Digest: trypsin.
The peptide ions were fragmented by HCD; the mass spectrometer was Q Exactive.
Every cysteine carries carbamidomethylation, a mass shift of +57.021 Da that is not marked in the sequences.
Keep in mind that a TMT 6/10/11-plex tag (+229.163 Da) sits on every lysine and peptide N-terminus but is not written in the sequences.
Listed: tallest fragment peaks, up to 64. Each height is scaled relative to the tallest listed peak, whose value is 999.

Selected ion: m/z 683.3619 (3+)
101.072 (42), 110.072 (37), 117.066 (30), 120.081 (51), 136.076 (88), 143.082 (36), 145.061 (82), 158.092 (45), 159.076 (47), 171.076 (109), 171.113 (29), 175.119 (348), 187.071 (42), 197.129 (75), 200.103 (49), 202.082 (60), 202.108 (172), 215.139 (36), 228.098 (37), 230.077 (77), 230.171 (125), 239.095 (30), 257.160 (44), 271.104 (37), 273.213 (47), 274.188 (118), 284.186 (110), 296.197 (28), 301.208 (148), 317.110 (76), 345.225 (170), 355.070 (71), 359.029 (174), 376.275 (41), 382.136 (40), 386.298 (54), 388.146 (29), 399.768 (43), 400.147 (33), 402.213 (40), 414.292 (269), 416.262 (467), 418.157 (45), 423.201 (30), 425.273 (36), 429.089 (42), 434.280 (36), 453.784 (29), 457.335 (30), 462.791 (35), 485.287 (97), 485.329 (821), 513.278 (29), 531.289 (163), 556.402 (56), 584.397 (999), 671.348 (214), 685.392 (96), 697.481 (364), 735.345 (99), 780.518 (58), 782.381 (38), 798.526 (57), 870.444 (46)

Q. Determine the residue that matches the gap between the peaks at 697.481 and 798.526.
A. Spacing 101.045 -> threonine (T), residue mass 101.048.

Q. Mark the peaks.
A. 175.119 is y1 +R, 274.188 is y2 +V, 345.225 is y3 +A, 416.262 is y4 +A, 531.289 is y5 +N[Deamidated], 735.345 is y7 +GM[Oxidation], 782.381 is y16^2, 301.208 is b1 +A, 414.292 is b2 +I, 485.329 is b3 +A, 584.397 is b4 +V, 697.481 is b5 +L, 798.526 is b6 +T, 158.092 is y1-NH3, 257.160 is y2-NH3, 671.348 is y7-CH4SO, 870.444 is y9-CH4SO, 780.518 is b6-H2O, 273.213 is a1, 386.298 is a2, 457.335 is a3, 556.402 is a4, 117.066 is int SG-CO, 143.082 is int AA, 145.061 is int SG, 159.076 is int DA-CO, 171.113 is int AV, 187.071 is int DA, 197.129 is int LT-H2O, 200.103 is int AQ, 202.082 is int SGG, 215.139 is int LT, 230.077 is int GGD, 317.110 is int SGGD, 101.072 is imm. Q, 230.171 is intact tag

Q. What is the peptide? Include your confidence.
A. {"AIAVLTSGGDAQGM[Oxidation]N[Deamidated]AAVR": "high, 99%"}

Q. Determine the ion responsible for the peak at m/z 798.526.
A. Ion: b6. m/z: 798.526. Corresponds to the first 6 residues (AIAVLT), charge 1+.

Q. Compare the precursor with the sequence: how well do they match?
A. The computed m/z is 683.3596; the error is therefore +3.3 ppm.